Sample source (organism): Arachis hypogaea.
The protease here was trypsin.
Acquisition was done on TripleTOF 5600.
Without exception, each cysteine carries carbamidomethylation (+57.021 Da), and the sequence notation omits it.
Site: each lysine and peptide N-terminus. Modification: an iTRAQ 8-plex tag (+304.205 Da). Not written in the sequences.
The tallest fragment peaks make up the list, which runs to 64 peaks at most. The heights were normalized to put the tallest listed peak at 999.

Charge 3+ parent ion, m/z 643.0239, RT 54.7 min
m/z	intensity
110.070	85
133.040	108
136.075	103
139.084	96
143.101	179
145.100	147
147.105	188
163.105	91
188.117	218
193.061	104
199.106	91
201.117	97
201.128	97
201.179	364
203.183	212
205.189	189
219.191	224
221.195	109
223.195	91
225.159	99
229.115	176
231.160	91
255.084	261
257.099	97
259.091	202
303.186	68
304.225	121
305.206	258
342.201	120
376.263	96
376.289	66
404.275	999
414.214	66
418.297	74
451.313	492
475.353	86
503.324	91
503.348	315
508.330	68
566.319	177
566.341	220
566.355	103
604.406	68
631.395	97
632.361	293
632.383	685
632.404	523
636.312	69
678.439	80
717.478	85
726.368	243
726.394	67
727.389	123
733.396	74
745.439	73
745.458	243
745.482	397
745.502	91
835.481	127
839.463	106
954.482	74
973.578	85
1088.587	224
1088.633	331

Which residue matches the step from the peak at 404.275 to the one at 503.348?
A difference of 99.073 is observed; it matches valine (V), residue mass 99.068.

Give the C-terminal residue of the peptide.
Lysine, i.e. K.

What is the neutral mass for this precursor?
Applying (m/z − 1.00728) × 3 yields 1926.050 Da.

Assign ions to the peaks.
451.313 y1 +K; 566.341 y2 +D; 726.368 y3 +C; 839.463 y4 +L; 954.482 y5 +D; 404.275 b1 +V; 503.348 b2 +V; 632.383 b3 +E; 745.482 b4 +L; 973.578 b6 +LD; 1088.633 b7 +D; 376.289 a1; 475.353 a2; 604.406 a3; 717.478 a4; 342.201 int. VEL

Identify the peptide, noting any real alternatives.
VVELLDDLCDK, probability 0.99

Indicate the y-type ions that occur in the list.
y1, y2, y3, y4 and y5.

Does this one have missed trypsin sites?
None present.

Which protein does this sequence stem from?
DUF3456 domain-containing protein (Ahy_A08g037767, A0A445BRR1), residues 110 to 120; it is shared, with other genes numbering 1.